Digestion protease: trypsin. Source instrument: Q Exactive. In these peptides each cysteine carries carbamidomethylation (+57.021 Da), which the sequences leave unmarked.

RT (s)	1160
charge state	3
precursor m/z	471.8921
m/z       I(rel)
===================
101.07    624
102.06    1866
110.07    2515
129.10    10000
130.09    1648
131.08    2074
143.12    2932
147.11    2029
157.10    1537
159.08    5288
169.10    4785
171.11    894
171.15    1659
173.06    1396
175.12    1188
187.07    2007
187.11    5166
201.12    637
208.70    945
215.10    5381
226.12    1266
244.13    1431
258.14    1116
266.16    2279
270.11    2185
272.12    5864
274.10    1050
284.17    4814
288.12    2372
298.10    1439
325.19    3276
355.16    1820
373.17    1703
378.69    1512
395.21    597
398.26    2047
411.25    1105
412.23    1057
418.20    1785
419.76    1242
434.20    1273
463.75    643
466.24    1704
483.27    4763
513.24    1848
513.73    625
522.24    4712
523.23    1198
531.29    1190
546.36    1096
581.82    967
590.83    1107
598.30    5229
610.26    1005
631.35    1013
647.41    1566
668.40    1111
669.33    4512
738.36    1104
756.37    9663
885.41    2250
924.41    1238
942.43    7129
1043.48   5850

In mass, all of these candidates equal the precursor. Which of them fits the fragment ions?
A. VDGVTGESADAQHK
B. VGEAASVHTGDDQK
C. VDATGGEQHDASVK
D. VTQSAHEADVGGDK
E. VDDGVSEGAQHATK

(A)
Looking at matched b and y ions, we get 14 for A, 2 for B, 2 for C, 2 for D and 2 for E.

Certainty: 0.99
Identified fragments: 147.11 [y1] | 284.17 [y2] | 412.23 [y3] | 483.27 [y4] | 598.30 [y5] | 669.33 [y6] | 756.37 [y7] | 378.69 [y7++] | 885.41 [y8] | 942.43 [y9] | 1043.48 [y10] | 522.24 [y10++] | 215.10 [b2] | 272.12 [b3] | 129.10 [y1-H2O] | 130.09 [y1-NH3] | 266.16 [y2-H2O] | 395.21 [y3-NH3] | 466.24 [y4-NH3] | 738.36 [y7-H2O] | 434.20 [y8-H2O++] | 924.41 [y9-H2O] | 513.24 [y10-H2O++] | 513.73 [y10-NH3++] | 187.11 [a2] | 244.13 [a3] | 131.08 [TG-CO internal] | 157.10 [GV internal] | 159.08 [TG internal] | 173.06 [DG internal] | 187.07 [GE internal] | 201.12 [VT internal] | 258.14 [GVT internal] | 270.11 [TGE-H2O internal] | 274.10 [GES internal] | 288.12 [TGE internal] | 373.17 [DGVT internal] | 101.07 [imm. Q] | 102.06 [imm. E] | 110.07 [imm. H]